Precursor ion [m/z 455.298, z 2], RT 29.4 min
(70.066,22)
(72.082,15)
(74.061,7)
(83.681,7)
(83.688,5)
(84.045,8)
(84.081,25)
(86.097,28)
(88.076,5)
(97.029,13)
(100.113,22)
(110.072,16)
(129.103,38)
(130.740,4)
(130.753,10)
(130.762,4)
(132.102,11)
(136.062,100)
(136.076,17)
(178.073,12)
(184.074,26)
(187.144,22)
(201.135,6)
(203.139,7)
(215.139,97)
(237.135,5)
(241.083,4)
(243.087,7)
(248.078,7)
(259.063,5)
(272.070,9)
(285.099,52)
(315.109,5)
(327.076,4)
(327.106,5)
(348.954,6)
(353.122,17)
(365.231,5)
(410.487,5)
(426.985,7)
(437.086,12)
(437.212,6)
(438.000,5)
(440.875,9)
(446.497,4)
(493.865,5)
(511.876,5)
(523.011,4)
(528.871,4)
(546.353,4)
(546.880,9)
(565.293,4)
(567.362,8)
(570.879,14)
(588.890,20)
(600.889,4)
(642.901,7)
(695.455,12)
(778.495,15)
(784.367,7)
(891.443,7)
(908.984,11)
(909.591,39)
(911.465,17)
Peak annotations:
72.082	V immonium
74.061	a(1)
84.081	K-17 immonium
86.097	L/I immonium
110.072	H immonium
132.102	y(1)
187.144	a(2)
203.139	y(2)
215.139	b(2)
365.231	internal-KHV
567.362	y(5)
695.455	y(6)
778.495	b(7)
909.591	parent
What it could be:
1) TLKHVKAL [probable, 85%]
Modified residues: none
Elemental formula: C42H76N12O10
Calculated mass: 908.5807 Da
Source protein: Class E basic helix-loop-helix protein 40 (BHLHE40, O14503)
Protein positions: 100-107
Species: Homo sapiens
Order not shown by the fragments: T1-L2, H4-K6

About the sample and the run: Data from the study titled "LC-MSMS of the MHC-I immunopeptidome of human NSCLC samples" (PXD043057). The sample was prepared from Homo sapiens. Conditions of this sample: material: lung tumor tissue; clinical group: non-small cell lung carcinoma; extract: MHC class I immunoprecipitation (W6/32), eluted peptides. Peptides analyzed as is, no protease digest. The measurements were made on orbitrap.